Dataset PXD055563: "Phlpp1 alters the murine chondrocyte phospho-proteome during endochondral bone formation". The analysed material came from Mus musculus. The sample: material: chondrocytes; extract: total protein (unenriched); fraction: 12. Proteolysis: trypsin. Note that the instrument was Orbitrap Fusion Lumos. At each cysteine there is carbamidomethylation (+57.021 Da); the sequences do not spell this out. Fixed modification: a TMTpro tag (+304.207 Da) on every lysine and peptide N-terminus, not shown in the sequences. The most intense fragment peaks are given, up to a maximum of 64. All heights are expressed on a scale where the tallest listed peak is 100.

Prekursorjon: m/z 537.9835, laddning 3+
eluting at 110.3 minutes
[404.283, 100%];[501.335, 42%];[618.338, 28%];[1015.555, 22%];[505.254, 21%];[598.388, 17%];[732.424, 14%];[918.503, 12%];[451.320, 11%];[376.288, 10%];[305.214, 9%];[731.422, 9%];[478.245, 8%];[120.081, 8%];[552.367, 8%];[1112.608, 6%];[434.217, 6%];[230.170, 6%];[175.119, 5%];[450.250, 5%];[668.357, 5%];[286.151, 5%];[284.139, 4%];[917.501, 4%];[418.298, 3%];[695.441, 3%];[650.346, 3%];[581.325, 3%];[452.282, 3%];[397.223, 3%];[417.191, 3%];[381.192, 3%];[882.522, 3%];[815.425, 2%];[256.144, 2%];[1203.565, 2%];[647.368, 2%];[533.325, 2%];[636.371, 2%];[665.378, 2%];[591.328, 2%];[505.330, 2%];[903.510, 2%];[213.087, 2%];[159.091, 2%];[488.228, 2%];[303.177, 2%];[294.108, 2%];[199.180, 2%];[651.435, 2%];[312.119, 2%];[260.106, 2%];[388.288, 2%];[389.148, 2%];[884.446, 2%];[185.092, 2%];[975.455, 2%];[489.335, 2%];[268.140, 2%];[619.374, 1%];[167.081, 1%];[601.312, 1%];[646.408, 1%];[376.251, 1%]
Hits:
1. VPPPWLIAMQR - 0.99
Mods: only the fixed ones
Precursor mass error: -0.3 ppm
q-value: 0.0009
Organism: Mus musculus
Measured neutral mass: 1610.929 Da
Order taken from the database: none
What each peak is:
* 404.283 = b1
* 501.335 = b2
* 618.338 = y5
* 505.254 = y4
* 598.388 = b3
* 376.288 = a1
* 305.214 = intact tag
* 731.422 = y6
* 478.245 = int. PPPW
* 434.217 = y3
* 175.119 = y1
* 286.151 = y2-NH3
* 284.139 = int. PW
* 917.501 = y7
* 695.441 = b4
* 397.223 = int. PWL
* 417.191 = y3-NH3
* 381.192 = int. PPW
* 256.144 = int. PW-CO
* 591.328 = int. PPPWL
* 159.091 = immonium W
* 488.228 = y4-NH3
* 303.177 = y2
* 260.106 = int. MQ
* 601.312 = y5-NH3